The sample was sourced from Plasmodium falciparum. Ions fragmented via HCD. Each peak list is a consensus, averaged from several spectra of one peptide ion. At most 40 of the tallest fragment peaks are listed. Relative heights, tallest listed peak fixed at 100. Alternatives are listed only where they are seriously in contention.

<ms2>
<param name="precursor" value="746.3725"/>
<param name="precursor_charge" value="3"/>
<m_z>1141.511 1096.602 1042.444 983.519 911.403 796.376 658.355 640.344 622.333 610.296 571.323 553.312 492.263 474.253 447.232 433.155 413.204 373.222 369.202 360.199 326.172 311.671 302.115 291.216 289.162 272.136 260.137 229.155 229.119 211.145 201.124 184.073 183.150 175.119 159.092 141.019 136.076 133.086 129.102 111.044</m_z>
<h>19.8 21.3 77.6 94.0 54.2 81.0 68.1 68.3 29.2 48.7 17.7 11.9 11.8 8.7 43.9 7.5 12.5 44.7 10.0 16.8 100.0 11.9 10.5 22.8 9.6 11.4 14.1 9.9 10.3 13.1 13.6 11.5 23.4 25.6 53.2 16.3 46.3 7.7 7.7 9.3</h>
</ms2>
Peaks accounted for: 175.119 y1+; 289.162 y2+; 360.199 y3+; 447.232 y4+; 610.296 y5+; 796.376 y6+; 911.403 y7+; 1042.444 y8+; 1141.511 y9+; 260.137 b1+; 373.222 b2+; 571.323 b4+; 658.355 b5+; 983.519 b8+; 1096.602 b9+; 272.136 y2-NH3+; 553.312 b4-H2O+; 640.344 b5-H2O+; 183.150 int LP-CO; 201.124 int ID-CO; 211.145 int LP; 229.119 int ID; 302.115 int DW; 326.172 int PID; 413.204 int SPID; 433.155 int MDW; 136.076 immonium Y; 159.092 immonium W
Peptide call: [+144.1021]-DLPTSPIDLVMDWYSANR
Confidence: very strong
PTMs: an iTRAQ 4-plex tag on the N-terminus
Chemical formula: C97[13C]3H153N24[15N]O31S
Calculated monoisotopic mass: 2236.0956 Da
Bonds covered: 14 of 17
Order not shown by the fragments: P3-T4, P6-D8